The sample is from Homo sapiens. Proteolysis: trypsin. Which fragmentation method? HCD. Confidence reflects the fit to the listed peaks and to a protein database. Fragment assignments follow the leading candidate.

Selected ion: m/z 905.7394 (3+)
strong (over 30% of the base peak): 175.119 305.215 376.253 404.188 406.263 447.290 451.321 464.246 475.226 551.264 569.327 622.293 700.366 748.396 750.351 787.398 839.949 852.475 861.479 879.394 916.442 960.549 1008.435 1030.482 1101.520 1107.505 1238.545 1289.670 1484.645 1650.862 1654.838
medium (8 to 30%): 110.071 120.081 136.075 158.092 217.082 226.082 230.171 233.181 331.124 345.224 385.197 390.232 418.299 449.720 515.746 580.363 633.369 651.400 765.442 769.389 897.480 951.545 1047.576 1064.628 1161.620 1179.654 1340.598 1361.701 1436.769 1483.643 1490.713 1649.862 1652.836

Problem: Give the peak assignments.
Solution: [(175.119, "y1"), (404.188, "y4"), (475.226, "y5"), (622.293, "y6"), (750.351, "y7"), (879.394, "y8"), (1008.435, "y9"), (1107.505, "y10"), (1238.545, "y11"), (1483.643, "y14"), (406.263, "b1"), (569.327, "b2"), (700.366, "b3"), (787.398, "b4"), (916.442, "b5"), (1030.482, "b6"), (1101.520, "b7"), (158.092, "y1-NH3"), (769.389, "b4-H2O"), (217.082, "int. SE"), (331.124, "int. SEN"), (120.081, "F immonium"), (136.075, "Y immonium"), (305.215, "cleaved tag"), (1484.645, "y14 iso1")]

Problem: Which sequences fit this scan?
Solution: (tmtpro)-TYMSENAMGSTMVEEQFAGGDR
Probability: 99%

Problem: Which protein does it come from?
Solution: GPI-anchor transamidase component GPAA1 (GPAA1, O43292), residues 48 to 69.

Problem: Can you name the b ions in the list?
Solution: b1, b2, b3, b4, b5, b6 and b7.